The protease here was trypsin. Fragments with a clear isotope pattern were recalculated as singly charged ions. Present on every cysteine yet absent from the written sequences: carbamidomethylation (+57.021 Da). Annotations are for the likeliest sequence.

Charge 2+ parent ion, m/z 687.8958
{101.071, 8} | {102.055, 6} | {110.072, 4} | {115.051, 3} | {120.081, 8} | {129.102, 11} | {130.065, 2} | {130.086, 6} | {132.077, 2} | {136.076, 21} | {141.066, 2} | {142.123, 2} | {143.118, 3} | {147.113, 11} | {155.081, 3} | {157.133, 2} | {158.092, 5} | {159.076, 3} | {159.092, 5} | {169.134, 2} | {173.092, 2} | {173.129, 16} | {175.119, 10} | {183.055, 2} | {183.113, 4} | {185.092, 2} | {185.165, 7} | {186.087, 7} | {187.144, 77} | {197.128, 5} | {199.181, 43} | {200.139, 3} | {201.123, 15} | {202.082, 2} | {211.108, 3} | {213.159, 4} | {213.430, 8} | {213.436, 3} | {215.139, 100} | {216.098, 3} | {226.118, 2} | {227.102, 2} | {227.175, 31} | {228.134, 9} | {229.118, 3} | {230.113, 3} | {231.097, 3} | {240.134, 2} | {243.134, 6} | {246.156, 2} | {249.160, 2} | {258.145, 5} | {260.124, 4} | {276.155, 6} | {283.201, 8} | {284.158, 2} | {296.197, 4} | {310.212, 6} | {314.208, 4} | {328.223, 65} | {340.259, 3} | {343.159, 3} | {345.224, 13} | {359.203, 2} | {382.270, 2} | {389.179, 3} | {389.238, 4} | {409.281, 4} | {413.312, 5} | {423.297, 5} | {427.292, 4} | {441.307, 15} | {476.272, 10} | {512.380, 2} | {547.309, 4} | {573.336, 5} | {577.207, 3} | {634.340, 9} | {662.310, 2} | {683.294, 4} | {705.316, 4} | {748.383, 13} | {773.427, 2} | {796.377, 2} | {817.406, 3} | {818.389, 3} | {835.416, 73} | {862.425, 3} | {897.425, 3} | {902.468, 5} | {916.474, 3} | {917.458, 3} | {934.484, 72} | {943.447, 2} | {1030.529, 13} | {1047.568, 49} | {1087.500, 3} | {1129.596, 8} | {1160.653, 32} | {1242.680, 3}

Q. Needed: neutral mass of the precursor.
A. 1373.777 Da, where the mass equals 2 times (m/z − 1.00728).

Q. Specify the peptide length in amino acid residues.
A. 13 amino acid residues.

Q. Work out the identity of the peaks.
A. y1 +K at 147.113, y2 +E at 276.155, y3 +L at 389.238, y4 +S at 476.272, y5 +A at 547.309, y6 +S at 634.340, y7 +N at 748.383, y8 +S at 835.416, y9 +V at 934.484, y10 +L at 1047.568, y11 +L at 1160.653, b2 +TL at 215.139, b3 +L at 328.223, b4 +L at 441.307, y1-H2O at 129.102, y1-NH3 at 130.086, y2-H2O at 258.145, y8-H2O at 817.406, y8-NH3 at 818.389, y9-H2O at 916.474, y9-NH3 at 917.458, b2-H2O at 197.128, b3-H2O at 310.212, b4-H2O at 423.297, a2 at 187.144, a4 at 413.312, int(SA-H2O) at 141.066, int(SA) at 159.076, int(SL-CO) at 173.129, int(SL-H2O) at 183.113, int(LV-CO) at 185.165, int(LL-CO) at 199.181, int(SL) at 201.123, int(SN) at 202.082, int(LV) at 213.159, int(LL) at 227.175, int(LE) at 243.134, int(LLL) at 340.259, immonium E at 102.055

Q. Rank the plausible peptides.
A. {"TLLLVSNSASLEK": "high"}

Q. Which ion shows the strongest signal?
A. That's b2 at m/z 215.139, in other words the first 2 residues (TL), charge 1+.